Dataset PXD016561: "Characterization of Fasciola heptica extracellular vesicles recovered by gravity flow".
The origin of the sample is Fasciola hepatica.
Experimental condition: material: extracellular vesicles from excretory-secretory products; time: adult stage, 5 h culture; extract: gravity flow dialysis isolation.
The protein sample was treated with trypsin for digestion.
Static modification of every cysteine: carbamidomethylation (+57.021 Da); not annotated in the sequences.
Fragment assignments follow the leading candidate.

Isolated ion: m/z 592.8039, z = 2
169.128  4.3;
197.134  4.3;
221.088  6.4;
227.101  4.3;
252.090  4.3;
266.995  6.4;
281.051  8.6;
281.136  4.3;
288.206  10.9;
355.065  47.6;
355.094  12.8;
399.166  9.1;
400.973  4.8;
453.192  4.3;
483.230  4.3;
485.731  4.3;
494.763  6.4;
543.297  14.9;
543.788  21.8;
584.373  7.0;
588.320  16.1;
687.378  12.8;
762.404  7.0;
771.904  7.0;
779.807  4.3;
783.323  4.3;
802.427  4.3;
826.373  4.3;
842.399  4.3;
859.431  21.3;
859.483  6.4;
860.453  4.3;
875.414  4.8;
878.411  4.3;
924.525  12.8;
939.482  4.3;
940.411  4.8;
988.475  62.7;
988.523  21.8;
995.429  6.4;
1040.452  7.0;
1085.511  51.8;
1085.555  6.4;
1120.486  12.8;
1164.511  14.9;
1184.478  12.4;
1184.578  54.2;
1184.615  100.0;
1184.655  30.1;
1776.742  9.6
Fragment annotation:
  288.206 y2
  485.731 y9-H2O 2+
  588.320 y5
  687.378 y6
  842.399 y8-NH3
  859.431 y8
  988.475 y9
  1085.511 y10
Sequence: VPEGDVGNELR
How sure: 90%
Elemental formula: C49H81N15O19; Theoretical neutral mass: 1183.5833 Da; Bond coverage: 6 of 10; Organism: Fasciola hepatica; Observed mass: 1183.593 Da